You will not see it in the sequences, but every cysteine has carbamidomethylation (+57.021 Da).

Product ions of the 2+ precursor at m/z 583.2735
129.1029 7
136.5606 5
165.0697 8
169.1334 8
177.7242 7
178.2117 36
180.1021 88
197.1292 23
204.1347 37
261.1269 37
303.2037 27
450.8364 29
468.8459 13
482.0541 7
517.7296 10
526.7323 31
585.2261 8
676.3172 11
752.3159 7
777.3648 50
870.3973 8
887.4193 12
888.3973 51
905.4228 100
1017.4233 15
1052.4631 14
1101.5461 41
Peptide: IM[+15.9949]QTDEEVGK
Certainty: 0.99
Monoisotopic mass: 1164.5333 Da
Mass error: -0.7 ppm
Intensity explained: 60%
Assignments:
- 204.1347: y2
- 303.2037: y3
- 676.3172: y6
- 777.3648: y7
- 905.4228: y8
- 1052.4631: y9
- 526.7323: y9^2
- 261.1269: b2
- 129.1029: y1-H2O
- 887.4193: y8-H2O
- 888.3973: y8-NH3
- 517.7296: y9-H2O^2
- 197.1292: b2-CH4SO

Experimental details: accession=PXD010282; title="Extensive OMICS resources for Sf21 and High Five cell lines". Organisms in this study: Spodoptera frugiperda and Trichoplusia ni. Experimental condition: strain: High Five; material: cells; extract: tryptic peptides, high pH reversed-phase prefractionated; method: MaxQuant Andromeda peak list, HCD FTMS. Enzyme: trypsin. Fragment peaks have been charge-reduced to 1+ wherever their charge could be determined.